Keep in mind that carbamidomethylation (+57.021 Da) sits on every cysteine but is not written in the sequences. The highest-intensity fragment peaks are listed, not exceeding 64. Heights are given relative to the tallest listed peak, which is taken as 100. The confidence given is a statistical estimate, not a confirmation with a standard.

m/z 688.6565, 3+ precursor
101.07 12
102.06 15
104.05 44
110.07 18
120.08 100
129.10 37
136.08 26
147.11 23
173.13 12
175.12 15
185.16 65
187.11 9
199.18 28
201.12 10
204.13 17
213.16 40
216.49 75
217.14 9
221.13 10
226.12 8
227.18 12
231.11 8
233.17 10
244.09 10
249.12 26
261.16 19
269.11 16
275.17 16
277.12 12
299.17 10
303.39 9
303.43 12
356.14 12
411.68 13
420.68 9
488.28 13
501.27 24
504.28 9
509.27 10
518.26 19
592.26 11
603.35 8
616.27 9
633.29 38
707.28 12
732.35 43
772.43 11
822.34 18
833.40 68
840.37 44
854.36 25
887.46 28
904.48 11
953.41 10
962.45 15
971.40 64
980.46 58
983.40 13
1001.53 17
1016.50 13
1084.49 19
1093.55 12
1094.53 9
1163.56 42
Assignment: MHSPQTSAMLFTVDNEAGK, 99%
Mods: none
Formula: C87H138N24O30S2
Cleavages seen: 12 of 18
Identified fragments: 120.08 imm. F | 833.40 y8 | 971.40 b9 | 980.46 y9 | 104.05 imm. M | 840.37 b8 | 732.35 y7 | 633.29 y6 | 129.10 y1-H2O | 249.12 int FT | 147.11 y1 | 1084.49 b10 | 518.26 y5 | 261.16 int LF | 822.34 b8-H2O | 110.07 imm. H | 204.13 y2 | 269.11 b2 | 275.17 y3 | 102.06 imm. E | 962.45 y9-H2O | 411.68 b8-H2O++ | 356.14 b3 | 101.07 imm. Q | 173.13 int TV-CO | 1093.55 y10 | 201.12 int TV | 221.13 int FT-CO | 244.09 int NE | 233.17 int LF-CO | 953.41 b9-H2O | 420.68 b8++ | 187.11 y2-NH3 | 226.12 int PQ | 231.11 int FT-H2O

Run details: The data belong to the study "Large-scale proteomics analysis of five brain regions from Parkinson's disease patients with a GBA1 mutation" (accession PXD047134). The sample analysed here came from Homo sapiens. Recorded for this sample: material: brain tissue; clinical group: idiopathic Parkinson's disease. The peptides result from digestion with trypsin. Spectra from Q Exactive HF, fragmentation method HCD.